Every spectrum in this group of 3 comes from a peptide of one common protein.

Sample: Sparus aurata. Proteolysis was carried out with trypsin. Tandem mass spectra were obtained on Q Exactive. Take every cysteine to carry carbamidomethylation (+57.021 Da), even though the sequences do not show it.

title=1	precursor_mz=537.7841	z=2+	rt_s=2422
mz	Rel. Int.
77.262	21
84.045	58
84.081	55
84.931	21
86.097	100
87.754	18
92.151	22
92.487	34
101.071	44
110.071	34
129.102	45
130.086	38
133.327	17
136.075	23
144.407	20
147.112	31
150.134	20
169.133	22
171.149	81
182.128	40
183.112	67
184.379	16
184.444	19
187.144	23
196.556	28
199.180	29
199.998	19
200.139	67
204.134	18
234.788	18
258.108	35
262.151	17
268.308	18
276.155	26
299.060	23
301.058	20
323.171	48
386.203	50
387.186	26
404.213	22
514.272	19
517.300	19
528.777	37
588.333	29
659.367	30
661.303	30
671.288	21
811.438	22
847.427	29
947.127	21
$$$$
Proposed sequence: QVGMAALQEK
Match confidence: firm, 99%
Explained peaks:
84.045	Imm-E-H2O
84.081	Imm-K-NH3
86.097	Imm-L/I
101.071	a1+
129.102	y1-H2O+
130.086	y1-NH3+
147.112	y1+
200.139	a2+
276.155	y2+
386.203	y3-H2O+
387.186	y3-NH3+
404.213	y3+
517.300	y4+
528.777	p-H2O++
588.333	y5+
659.367	y6+
847.427	y8+

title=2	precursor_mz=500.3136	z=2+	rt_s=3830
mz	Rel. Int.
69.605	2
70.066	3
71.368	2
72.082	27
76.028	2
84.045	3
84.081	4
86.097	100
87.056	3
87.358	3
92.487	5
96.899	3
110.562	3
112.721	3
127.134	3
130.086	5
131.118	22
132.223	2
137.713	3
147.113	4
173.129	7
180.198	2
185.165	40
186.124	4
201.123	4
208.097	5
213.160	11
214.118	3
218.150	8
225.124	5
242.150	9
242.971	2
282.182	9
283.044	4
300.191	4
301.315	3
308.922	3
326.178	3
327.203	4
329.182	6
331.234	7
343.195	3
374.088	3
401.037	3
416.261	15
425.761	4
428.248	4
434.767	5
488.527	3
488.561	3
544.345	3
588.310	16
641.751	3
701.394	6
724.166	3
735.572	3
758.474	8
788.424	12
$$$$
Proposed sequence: LQTLNVLAK
Match confidence: firm, 99%
Explained peaks:
72.082	Imm-V
84.045	Imm-Q-NH3
84.081	Imm-K-NH3
86.097	Imm-L/I
87.056	Imm-N
130.086	y1-NH3+
147.113	y1+
186.124	internal NV-CO
201.123	y2-NH3+
214.118	internal NV
218.150	y2+
225.124	b2-NH3+
242.150	b2+
327.203	internal LNV
329.182	internal TLN
331.234	y3+
343.195	b3+
428.248	internal TLNV
434.767	y8-H2O++
544.345	y5+
758.474	y7+
Likely interfering peptide: VLSIGDGIAR (2+, m/z 500.79): b2+ 213.160, b3+ 300.191, y4+ 416.261, y6+ 588.310, y7+ 701.394, y8+ 788.424

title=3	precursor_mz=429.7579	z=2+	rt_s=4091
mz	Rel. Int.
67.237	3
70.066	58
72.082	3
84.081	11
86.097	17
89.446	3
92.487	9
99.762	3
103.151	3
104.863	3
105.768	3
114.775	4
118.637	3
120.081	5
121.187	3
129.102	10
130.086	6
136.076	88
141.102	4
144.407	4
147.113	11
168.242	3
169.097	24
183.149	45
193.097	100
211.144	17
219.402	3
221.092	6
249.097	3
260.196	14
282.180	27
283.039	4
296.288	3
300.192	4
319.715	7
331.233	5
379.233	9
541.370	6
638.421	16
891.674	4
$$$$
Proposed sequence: GYPLPALK
Match confidence: firm, 98%
Explained peaks:
70.066	Imm-P
84.081	Imm-K-NH3
86.097	Imm-L/I
129.102	y1-H2O+
130.086	y1-NH3+
136.076	Imm-Y
141.102	internal PA-CO
147.113	y1+
169.097	internal PA
183.149	internal PL-CO
193.097	a2+
211.144	internal PL
221.092	b2+
260.196	y2+
282.180	internal LPA
319.715	y6++
331.233	y3+
379.233	internal PLPA
541.370	y5+
638.421	y6+

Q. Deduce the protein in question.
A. Bactericidal permeability-increasing protein (LOC115583869, A0A671Z349).

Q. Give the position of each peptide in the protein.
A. QVGMAALQEK (37-46), LQTLNVLAK (205-213), GYPLPALK (438-445).

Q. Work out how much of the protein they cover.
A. That is 27 of 471 residues, so 6%.